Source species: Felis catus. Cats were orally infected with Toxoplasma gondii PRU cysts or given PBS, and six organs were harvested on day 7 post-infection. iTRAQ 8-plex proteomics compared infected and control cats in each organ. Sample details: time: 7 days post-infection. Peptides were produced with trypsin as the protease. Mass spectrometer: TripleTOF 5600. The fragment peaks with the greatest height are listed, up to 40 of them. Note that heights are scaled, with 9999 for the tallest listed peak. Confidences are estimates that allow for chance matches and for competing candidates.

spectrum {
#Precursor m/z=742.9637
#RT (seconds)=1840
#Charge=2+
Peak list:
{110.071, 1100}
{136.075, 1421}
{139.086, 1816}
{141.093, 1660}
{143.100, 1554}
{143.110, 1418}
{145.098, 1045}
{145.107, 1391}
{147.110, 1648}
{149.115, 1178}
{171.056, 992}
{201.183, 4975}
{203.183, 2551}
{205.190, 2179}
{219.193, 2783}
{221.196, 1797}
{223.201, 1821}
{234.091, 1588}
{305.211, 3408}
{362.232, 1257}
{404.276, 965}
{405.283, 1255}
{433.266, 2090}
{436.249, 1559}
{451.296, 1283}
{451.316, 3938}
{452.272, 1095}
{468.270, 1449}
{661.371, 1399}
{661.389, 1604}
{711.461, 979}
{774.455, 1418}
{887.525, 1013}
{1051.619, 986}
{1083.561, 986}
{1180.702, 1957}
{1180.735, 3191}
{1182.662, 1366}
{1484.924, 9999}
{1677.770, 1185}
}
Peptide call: (+304.21)-GAVELFLK(+304.21), 40% / (+304.21)-GAVEIIFK(+304.21), 30% / another sequence or form, 30%
Assignments (best match): 451.32: y1; 711.46: y3; 362.23: b1; 433.27: b2; 661.39: b4; 774.46: b5; 405.28: a2; 1484.92: prec; 305.21: intact tag